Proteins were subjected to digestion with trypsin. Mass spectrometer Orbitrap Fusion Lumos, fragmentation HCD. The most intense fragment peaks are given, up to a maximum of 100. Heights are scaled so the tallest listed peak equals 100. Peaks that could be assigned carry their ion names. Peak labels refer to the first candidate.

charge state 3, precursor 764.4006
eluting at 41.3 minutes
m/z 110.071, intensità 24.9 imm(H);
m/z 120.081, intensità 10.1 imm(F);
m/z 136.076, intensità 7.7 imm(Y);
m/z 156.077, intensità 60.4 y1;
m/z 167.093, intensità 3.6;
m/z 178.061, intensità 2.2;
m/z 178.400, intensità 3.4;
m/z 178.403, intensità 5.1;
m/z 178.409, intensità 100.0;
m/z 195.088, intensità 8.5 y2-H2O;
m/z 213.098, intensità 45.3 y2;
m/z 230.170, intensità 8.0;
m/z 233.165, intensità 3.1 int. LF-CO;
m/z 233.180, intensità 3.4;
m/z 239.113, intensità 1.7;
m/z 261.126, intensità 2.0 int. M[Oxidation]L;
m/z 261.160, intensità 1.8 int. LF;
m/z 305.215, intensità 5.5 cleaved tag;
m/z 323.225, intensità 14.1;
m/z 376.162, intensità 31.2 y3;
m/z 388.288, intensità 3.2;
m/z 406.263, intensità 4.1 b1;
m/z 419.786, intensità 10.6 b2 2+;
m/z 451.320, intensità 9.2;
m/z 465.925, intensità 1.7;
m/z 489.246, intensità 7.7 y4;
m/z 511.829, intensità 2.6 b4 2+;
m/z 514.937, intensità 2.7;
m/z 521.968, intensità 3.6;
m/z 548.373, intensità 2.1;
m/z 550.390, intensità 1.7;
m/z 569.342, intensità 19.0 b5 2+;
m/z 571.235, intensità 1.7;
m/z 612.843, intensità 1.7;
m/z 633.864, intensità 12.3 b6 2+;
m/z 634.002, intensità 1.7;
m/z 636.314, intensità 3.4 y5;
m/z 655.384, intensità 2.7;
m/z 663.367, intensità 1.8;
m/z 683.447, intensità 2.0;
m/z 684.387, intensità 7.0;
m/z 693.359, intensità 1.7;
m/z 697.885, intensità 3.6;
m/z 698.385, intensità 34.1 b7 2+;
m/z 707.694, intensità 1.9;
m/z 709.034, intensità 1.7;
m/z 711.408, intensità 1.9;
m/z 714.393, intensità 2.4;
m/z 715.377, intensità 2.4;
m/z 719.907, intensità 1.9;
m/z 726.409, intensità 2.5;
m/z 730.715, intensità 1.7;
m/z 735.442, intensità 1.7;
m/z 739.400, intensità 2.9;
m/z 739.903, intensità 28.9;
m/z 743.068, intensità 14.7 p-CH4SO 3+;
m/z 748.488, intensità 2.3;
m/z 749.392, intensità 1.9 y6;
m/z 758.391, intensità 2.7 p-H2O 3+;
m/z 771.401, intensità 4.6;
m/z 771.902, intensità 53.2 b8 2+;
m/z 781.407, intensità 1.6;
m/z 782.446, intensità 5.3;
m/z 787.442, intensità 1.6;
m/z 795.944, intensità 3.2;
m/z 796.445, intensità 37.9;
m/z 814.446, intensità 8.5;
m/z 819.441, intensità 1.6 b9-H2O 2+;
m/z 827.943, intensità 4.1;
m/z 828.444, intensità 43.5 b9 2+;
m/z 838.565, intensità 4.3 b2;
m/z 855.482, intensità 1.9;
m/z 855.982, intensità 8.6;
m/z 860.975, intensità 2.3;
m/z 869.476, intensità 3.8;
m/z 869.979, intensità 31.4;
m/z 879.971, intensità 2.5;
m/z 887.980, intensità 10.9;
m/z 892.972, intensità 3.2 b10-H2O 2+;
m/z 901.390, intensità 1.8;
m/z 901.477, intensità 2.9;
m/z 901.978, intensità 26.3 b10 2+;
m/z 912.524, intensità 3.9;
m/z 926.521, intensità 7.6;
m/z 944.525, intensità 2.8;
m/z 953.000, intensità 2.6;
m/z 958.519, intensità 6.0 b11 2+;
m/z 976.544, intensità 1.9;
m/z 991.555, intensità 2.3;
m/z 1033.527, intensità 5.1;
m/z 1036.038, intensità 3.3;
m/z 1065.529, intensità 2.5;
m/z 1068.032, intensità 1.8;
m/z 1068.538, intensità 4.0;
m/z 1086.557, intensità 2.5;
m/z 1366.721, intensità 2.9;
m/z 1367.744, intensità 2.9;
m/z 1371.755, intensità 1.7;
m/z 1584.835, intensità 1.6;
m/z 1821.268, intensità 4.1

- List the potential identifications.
  [TMTpro]-TK[TMTpro]PSDEEM[Oxidation]LFIYGH
P(correct): 99%

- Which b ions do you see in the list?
  b1, b2, b4, b5, b6, b7, b8, b9, b10 and b11.

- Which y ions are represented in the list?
  y1, y2, y3, y4, y5 and y6.